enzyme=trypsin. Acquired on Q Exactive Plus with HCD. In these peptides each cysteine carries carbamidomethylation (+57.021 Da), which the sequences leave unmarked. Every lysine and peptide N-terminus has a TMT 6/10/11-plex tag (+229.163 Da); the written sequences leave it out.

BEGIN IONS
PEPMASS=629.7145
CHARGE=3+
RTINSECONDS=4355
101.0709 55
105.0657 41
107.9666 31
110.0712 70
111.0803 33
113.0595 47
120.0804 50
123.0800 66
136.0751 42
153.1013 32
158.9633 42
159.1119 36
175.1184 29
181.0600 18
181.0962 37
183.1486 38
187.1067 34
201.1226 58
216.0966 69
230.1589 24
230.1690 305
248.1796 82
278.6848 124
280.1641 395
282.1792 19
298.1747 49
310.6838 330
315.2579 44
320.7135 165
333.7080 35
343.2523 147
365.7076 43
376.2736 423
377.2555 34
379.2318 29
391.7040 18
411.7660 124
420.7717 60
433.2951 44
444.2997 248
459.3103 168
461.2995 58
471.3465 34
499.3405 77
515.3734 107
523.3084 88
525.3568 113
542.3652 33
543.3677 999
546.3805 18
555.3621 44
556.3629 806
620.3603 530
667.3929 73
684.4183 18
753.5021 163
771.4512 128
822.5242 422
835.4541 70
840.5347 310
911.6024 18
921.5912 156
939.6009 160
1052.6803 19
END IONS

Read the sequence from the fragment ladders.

Precursor m/z 629.7145, charge 3+, neutral mass 1886.122 Da.

y series, read from the C-terminus, starting from water plus a proton (19.018):
y1 376.2736: +357.2558 = K(+229.16)
y2 523.3084: +147.0348 = M(+15.99)
y3 620.3603: +97.0519 = P
y5 835.4541: +215.0938 = a gap that could be N + T, or Q + S
Subtracting the last y ion from MH+: 1051.67 = a gap, not read here

From the N-terminus, the b series, with one proton (1.007) as its origin:
b1 343.2523: +342.2450 = L/I with the terminal +229.16
b2 444.2997: +101.0474 = T
b3 543.3677: +99.0680 = V
b5 753.5021: +210.1344 = a gap that could be L/I + P
b6 840.5347: +87.0326 = S
b7 939.6009: +99.0662 = V
b8 1052.6803: +113.0794 = L/I

These steps get as far as LTV[210.1344 Da]SVL[215.0938 Da]PM[Oxidation]K, leaving the gaps open. L is written for L/I.

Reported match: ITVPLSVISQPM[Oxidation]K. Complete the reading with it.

210.1344 = PL (calculated 210.137)
215.0938 = SQ (calculated 215.091)
The whole peptide comes to 1886.132 Da, against 1886.122 measured.

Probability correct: 99%
Assigned peaks:
  101.07 imm(Q)
  159.11 internal-SV-28
  187.11 internal-SV
  201.12 internal-TV
  216.10 internal-SQ
  230.17 intact tag
  278.68 y3-64^2+
  280.16 internal-TVP-18
  298.17 internal-TVP
  310.68 y3^2+
  315.26 a1
  343.25 b1
  376.27 y1
  444.30 b2
  459.31 y2-64
  515.37 a3
  523.31 y2
  525.36 b3-18
  543.37 b3
  556.36 y3-64
  620.36 y3
  684.42 y4-64
  753.50 b5
  771.45 y5-64
  822.52 b6-18
  835.45 y5
  840.53 b6
  911.60 a7
  921.59 b7-18
  939.60 b7
  1052.68 b8